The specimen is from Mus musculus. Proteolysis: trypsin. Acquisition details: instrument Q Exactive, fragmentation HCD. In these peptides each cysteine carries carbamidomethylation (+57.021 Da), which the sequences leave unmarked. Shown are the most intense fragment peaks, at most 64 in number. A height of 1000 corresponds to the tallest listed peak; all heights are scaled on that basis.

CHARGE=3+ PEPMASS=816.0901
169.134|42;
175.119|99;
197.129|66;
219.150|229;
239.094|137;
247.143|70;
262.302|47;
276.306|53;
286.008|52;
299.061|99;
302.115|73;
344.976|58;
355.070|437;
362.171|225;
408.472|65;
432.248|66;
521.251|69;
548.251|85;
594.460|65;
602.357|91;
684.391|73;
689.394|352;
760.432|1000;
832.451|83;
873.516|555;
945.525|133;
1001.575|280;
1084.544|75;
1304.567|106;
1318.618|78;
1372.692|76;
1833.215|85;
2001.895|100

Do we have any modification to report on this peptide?
No modifications to list.

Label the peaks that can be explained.
- 175.119: y1
- 602.357: y5
- 689.394: y6
- 760.432: y7
- 873.516: y8
- 1001.575: y9
- 247.143: b2
- 362.171: b3
- 548.251: b4
- 219.150: a2
- 302.115: int DW

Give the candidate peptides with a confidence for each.
1. VFDWIDANLNEQQIASNTLVR (probable, 90%)

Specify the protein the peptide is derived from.
Eukaryotic translation initiation factor 4 gamma 1 (Eif4g1, Q6NZJ6), residues 1460 to 1480.